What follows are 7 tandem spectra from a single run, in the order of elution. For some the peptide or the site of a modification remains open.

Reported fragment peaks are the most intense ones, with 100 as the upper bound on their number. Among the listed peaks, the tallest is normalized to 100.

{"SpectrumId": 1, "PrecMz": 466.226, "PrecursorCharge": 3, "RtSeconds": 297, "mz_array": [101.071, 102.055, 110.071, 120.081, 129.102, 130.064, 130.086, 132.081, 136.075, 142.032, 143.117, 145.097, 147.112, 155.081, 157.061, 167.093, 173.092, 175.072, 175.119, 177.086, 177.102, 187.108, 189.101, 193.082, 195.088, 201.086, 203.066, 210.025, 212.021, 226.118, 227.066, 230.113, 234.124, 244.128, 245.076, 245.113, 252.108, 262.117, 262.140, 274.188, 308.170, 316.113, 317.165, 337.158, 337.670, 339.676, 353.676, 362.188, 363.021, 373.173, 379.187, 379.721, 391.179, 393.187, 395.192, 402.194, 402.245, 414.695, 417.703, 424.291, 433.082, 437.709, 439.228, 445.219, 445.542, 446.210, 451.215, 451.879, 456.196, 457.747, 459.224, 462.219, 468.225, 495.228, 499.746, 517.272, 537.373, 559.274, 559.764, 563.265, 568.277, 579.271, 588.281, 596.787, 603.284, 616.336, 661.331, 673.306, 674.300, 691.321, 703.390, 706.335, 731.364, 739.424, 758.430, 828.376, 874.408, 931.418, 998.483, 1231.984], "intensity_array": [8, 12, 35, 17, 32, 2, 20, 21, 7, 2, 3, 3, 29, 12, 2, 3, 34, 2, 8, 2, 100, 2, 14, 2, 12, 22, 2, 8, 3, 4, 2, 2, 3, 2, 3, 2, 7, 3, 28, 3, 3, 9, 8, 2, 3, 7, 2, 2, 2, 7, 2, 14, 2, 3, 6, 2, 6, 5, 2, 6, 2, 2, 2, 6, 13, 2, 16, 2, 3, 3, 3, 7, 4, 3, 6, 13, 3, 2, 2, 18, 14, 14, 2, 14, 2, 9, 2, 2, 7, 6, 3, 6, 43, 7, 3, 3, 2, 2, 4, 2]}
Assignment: [+57.0215]-FGHGLHQTAEDK 85%
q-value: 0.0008; Species: Dictyostelium discoideum; Observed mass: 1395.656 Da
What each peak is: {"imm Q": 101.071, "imm E": 102.055, "imm H": 110.071, "imm F": 120.081, "y1-H2O": 129.102, "y1-NH3": 130.086, "internal TA-CO": 145.097, "y1": 147.112, "internal TA-H2O": 155.081, "internal GH-CO": 167.093, "internal TA": 173.092, "a1": 177.102, "internal GH": 195.088, "internal AE": 201.086, "internal ED-H2O": 227.066, "internal QT": 230.113, "a2": 234.124, "y2-H2O": 244.128, "internal ED": 245.076, "y2-NH3": 245.113, "internal GHG": 252.108, "b2": 262.117, "y2": 262.140, "internal HGL": 308.170, "internal AED": 316.113, "y6-H2O 2+": 337.158, "b6 2+": 353.676, "y3-H2O": 373.173, "y10 3+": 379.187, "y3": 391.179, "y7 2+": 414.695, "b7 2+": 417.703, "b4": 456.196, "b8-H2O 2+": 459.224, "y4": 462.219, "b8 2+": 468.225, "b9-NH3 2+": 495.228, "y9 2+": 499.746, "y10-H2O 2+": 559.274, "y5": 563.265, "y11-NH3 2+": 588.281, "y11 2+": 596.787, "y6-H2O": 673.306, "y6-NH3": 674.300, "y6": 691.321, "b6": 706.335, "y7": 828.376, "y9": 998.483}

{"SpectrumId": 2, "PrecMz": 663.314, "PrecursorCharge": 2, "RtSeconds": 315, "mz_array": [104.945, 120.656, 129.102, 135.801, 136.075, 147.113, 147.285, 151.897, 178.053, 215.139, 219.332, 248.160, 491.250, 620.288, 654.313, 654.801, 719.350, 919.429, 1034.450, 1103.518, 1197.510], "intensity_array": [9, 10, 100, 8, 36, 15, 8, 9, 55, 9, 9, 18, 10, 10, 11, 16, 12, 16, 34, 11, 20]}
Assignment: KYDAEVEQ[+0.9840]NTK 55% or KYDAEVEQN[+0.9840]TK 45%
Species: Dictyostelium discoideum; Observed mass: 1324.613 Da
What each peak is for the leading candidate: {"y1-H2O": 129.102, "imm Y": 136.075, "y1": 147.113, "y2": 248.160, "y4": 491.250, "y5": 620.288, "precursor-H2O 2+": 654.313, "precursor-NH3 2+": 654.801, "y6": 719.350, "y8": 919.429, "y9": 1034.450, "y10": 1197.510}

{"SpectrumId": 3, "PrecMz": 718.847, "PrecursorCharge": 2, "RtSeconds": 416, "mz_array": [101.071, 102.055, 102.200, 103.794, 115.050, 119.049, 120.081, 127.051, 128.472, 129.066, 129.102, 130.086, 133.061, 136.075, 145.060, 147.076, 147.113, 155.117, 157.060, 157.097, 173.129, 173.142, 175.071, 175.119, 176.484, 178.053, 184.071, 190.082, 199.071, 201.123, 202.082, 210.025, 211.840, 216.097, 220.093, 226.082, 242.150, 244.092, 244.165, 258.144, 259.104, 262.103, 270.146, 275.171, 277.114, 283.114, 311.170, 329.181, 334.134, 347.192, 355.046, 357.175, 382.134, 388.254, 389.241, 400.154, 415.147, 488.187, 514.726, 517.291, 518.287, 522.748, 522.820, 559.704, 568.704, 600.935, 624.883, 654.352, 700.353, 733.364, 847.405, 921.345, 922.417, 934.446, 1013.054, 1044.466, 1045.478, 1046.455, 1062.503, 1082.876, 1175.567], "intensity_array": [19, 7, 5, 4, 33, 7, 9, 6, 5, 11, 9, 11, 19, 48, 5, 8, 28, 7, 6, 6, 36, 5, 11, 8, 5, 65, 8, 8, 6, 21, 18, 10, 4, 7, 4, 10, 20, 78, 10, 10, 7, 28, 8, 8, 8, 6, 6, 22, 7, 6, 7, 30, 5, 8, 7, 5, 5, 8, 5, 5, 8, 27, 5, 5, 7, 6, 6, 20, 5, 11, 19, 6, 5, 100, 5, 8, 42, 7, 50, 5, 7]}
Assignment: SSSLQSNSQ[+0.9840]ELQK 80% or SSSLQSN[+0.9840]SQELQK 10% or SSSLQSNSQELQ[+0.9840]K 5%
Species: Dictyostelium discoideum; Observed mass: 1435.679 Da
What each peak is for the leading candidate: {"imm Q": 101.071, "imm E": 102.055, "y1-H2O": 129.102, "y1-NH3": 130.086, "a2": 147.076, "y1": 147.113, "b2-H2O": 157.060, "internal SL-CO": 173.129, "b2": 175.071, "internal SN-H2O": 184.071, "internal SL": 201.123, "internal SN": 202.082, "internal QS": 216.097, "internal LQ": 242.150, "b3-H2O": 244.092, "y2-NH3": 258.144, "b3": 262.103, "y2": 275.171, "internal SLQ-H2O": 311.170, "internal SLQ": 329.181, "b4-H2O": 357.175, "y3": 388.254, "y9-H2O 2+": 522.748, "y6": 733.364, "y7": 847.405, "y8": 934.446, "y9-NH3": 1045.478, "y9": 1062.503}

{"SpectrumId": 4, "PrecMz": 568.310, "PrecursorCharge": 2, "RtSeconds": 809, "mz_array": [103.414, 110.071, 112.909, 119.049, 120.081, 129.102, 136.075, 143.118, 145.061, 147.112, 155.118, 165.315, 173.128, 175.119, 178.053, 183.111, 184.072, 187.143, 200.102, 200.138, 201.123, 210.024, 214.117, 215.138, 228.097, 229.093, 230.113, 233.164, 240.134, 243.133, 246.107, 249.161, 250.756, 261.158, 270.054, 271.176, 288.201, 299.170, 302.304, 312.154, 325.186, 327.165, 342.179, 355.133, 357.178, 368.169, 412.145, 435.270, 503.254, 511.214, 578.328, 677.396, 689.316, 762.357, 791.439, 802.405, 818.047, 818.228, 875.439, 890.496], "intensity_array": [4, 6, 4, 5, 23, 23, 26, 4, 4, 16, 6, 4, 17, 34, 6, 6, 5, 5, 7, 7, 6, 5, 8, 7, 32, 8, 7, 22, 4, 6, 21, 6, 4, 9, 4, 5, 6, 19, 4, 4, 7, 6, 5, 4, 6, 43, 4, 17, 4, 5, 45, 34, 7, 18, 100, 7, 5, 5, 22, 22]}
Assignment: SGTVNVE[+14.0157]FIR 90%
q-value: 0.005; Species: Dictyostelium discoideum; Observed mass: 1134.605 Da
What each peak is: {"imm F": 120.081, "b2": 145.061, "internal TV-CO": 173.128, "y1": 175.119, "internal TV-H2O": 183.111, "internal TV": 201.123, "internal VN": 214.117, "internal VE[+14.0157]-CO": 215.138, "b3-H2O": 228.097, "internal FI-CO": 233.164, "internal VE[+14.0157]": 243.133, "b3": 246.107, "internal FI": 261.158, "y2-NH3": 271.176, "y2": 288.201, "b4-H2O": 327.165, "internal NVE[+14.0157]": 357.178, "y3": 435.270, "y4": 578.328, "y5": 677.396, "y6": 791.439, "y7": 890.496}

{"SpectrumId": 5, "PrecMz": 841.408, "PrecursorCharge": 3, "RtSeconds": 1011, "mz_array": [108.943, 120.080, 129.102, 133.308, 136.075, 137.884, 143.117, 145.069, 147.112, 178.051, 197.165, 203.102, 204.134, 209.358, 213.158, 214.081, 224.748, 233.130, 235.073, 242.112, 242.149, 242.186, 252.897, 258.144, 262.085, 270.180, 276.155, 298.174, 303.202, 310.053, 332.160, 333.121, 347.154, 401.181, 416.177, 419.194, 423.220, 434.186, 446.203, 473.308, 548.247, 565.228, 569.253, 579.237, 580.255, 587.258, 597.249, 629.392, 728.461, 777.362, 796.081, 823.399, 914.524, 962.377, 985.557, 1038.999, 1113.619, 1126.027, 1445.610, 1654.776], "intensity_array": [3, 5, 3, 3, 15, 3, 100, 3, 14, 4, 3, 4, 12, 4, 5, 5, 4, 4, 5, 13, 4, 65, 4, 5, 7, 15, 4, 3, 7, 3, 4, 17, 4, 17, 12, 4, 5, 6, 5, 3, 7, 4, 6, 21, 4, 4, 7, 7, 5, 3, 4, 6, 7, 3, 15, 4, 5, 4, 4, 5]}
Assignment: TC[+57.0215]AIGDGGNDVSM[+15.9949]IQAADVGVGIVGK picked at isotope +2 90%
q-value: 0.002; Species: Dictyostelium discoideum; Observed mass: 2521.202 Da (M+2 peak)
What each peak is: {"y1-H2O": 129.102, "y1": 147.112, "y2": 204.134, "b2": 262.085, "y3": 303.202, "b3": 333.121, "b4": 446.203, "y5": 473.308, "y7": 629.392, "y8": 728.461, "y10": 914.524, "y11": 985.557, "y12": 1113.619}

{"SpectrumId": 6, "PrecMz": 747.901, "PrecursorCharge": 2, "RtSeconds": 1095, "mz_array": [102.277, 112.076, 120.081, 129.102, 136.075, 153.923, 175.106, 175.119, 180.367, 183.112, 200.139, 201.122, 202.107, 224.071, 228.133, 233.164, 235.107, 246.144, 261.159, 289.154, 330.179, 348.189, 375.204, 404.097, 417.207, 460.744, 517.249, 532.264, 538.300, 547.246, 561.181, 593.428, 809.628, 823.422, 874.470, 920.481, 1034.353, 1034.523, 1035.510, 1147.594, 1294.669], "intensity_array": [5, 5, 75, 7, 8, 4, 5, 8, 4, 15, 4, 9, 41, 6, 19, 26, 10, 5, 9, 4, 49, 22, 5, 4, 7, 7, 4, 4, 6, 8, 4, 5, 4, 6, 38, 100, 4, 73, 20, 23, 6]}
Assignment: ISFINPS[+27.9949]AVSYIR 80% or ISFINPSAVS[+27.9949]YIR 5%
Species: Dictyostelium discoideum; Observed mass: 1493.787 Da
What each peak is for the leading candidate: {"imm F": 120.081, "imm Y": 136.075, "y1": 175.119, "b2-H2O": 183.112, "internal IN-CO": 200.139, "b2": 201.122, "internal IN": 228.133, "internal FI-CO": 233.164, "internal SF": 235.107, "internal FI": 261.159, "b3-H2O": 330.179, "b3": 348.189, "internal FIN": 375.204, "y8 2+": 460.744, "y4": 538.300, "y7": 823.422, "y8": 920.481, "y9": 1034.523, "y10": 1147.594, "y11": 1294.669}

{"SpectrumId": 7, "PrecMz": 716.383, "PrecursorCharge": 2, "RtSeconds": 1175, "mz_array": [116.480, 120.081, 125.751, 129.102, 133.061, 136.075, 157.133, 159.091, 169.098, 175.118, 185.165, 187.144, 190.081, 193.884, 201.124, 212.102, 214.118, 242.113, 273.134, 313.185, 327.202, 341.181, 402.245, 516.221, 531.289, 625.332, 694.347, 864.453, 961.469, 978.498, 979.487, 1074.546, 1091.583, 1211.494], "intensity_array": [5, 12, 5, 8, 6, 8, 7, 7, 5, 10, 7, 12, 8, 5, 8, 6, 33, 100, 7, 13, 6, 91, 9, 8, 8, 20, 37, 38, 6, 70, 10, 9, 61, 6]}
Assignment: [+27.9949]-NVVINGIYEAGVR 90%
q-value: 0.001; Species: Dictyostelium discoideum; Observed mass: 1430.751 Da
What each peak is: {"imm Y": 136.075, "y1": 175.118, "a2": 214.118, "b2": 242.113, "a3": 313.185, "internal VIN": 327.202, "b3": 341.181, "y4": 402.245, "y5": 531.289, "b6": 625.332, "y6": 694.347, "y8": 864.453, "y9-NH3": 961.469, "y9": 978.498, "y10-NH3": 1074.546, "y10": 1091.583}

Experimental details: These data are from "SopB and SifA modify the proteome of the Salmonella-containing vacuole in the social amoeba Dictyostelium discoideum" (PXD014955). The study covers Dictyostelium discoideum and Salmonella enterica subsp. enterica serovar Typhimurium str. 14028S. The proteins were cleaved with trypsin. The measurements used Q Exactive as the mass spectrometer and HCD for fragmentation.